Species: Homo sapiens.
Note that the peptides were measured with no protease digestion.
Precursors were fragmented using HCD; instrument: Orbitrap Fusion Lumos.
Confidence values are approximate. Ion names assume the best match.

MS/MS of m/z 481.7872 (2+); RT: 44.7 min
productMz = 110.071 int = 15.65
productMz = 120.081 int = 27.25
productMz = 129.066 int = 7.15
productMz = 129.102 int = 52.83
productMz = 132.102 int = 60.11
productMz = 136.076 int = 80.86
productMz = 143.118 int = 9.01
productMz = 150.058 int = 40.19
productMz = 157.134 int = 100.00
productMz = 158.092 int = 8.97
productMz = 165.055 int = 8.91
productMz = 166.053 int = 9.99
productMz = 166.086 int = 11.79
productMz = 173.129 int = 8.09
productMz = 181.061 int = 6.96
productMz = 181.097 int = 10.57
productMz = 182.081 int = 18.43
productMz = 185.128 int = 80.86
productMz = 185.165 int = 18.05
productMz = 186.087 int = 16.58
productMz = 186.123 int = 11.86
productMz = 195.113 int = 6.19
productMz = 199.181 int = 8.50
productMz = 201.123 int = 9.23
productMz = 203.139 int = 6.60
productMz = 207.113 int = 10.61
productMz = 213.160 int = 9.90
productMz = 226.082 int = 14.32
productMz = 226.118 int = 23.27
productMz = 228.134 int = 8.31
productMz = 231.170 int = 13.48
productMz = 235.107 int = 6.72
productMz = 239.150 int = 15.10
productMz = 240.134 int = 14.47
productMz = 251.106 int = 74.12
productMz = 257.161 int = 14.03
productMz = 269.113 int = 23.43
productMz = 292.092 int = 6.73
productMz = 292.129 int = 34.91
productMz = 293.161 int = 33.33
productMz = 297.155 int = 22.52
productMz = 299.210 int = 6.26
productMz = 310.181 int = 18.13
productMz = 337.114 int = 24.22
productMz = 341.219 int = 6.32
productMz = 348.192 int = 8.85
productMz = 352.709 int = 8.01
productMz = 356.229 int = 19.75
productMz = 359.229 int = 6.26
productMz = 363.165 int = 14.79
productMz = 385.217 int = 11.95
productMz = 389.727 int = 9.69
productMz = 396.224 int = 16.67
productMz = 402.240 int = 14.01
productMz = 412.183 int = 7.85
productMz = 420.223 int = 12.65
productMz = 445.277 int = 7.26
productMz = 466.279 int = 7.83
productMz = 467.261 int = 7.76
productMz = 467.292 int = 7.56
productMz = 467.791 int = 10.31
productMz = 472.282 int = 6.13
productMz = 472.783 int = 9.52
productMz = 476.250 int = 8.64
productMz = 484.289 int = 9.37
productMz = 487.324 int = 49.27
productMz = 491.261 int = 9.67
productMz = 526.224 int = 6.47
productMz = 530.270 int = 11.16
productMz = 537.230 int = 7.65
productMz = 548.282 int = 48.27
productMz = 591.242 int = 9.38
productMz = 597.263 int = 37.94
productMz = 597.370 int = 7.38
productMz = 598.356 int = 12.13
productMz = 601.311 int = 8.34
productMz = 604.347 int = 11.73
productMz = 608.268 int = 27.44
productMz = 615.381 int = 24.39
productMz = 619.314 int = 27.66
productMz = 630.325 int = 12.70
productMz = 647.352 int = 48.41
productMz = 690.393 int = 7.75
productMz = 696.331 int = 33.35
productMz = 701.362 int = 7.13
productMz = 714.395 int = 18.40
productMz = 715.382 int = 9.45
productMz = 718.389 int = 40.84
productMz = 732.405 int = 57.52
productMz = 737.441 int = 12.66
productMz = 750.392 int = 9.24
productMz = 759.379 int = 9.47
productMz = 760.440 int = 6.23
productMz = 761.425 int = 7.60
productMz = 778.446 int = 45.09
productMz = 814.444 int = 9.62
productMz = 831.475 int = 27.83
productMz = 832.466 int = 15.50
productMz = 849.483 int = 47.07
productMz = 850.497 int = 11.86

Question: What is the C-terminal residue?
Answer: L/I, leucine or isoleucine.

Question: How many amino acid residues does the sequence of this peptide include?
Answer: 8 amino acid residues.

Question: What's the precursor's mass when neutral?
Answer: The neutral mass is 961.560 Da, from (m/z − 1.00728) × 2.

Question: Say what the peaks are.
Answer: 132.102 [y1], 136.076 [immonium Y], 157.134 [a2], 185.128 [b2], 213.160 [y2-H2O], 231.170 [y2], 341.219 [y3-H2O], 348.192 [b3], 356.229 [KQV internal], 359.229 [y3], 363.165 [AYQ internal], 385.217 [QKQ internal], 389.727 [y6²⁺], 420.223 [YQK internal], 472.783 [p-H2O²⁺], 476.250 [b4], 484.289 [QKQV internal], 487.324 [y4], 491.261 [AYQK internal], 548.282 [YQKQ internal], 598.356 [y5-NH3], 604.347 [b5], 615.381 [y5], 714.395 [b6-H2O], 715.382 [b6-NH3], 732.405 [b6], 761.425 [y6-NH3], 778.446 [y6], 814.444 [b7-NH3], 831.475 [b7], 849.483 [y7]

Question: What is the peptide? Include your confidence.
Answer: IAYQKQVI
Confidence: very high